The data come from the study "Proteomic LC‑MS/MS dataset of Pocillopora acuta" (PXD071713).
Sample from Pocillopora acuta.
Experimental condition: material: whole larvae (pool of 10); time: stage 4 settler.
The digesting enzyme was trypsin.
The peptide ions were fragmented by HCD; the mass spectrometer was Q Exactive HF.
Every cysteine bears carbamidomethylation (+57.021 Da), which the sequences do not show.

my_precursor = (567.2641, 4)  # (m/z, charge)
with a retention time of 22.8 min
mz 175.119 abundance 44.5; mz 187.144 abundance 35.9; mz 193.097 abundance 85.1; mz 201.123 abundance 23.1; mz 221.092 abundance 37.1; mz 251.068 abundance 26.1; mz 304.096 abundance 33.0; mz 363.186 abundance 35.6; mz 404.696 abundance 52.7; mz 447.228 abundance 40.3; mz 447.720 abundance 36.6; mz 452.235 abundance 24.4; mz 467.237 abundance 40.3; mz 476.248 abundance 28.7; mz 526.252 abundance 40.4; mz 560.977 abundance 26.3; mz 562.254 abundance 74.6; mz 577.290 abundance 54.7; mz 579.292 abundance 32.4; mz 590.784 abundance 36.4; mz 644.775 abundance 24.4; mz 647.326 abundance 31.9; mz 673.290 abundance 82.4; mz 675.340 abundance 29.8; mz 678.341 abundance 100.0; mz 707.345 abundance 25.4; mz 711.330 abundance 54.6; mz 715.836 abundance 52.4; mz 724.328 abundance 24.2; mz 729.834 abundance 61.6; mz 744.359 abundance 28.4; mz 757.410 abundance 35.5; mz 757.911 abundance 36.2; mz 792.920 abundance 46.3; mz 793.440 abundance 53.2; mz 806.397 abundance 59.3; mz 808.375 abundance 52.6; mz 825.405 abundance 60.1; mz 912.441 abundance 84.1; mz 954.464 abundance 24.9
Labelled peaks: 363.186 y3 +SEK; 526.252 y4 +Y; 711.330 y6 +GQ; 808.375 y7 +P; 404.696 y7++; 707.345 y14++; 467.237 b3 +FRY; 724.328 b5 +PC; 644.775 b11++; 673.290 b12++ +G; 729.834 b13++ +L; 452.235 y8-H2O++
Candidate peptides: {"FRYPCEGPSHGGLPGQYSEK": "probable, 90%"}
Modified residues: only the fixed ones
Theoretical neutral mass: 2265.0273 Da
Precursor error: -0.0 ppm
Neutral mass: 2265.027 Da
Order not fixed by the main ion series: F1-Y3, P4-C5, G7-G11, G15-Q16, S18-K20
Apparently also in the isolation window: GYSFTTTAER, charge 2, m/z 566.77; its peaks: 175.119 y1; 221.092 b2; 476.248 y4; 577.290 y5; 678.341 y6; 825.405 y7; 912.441 y8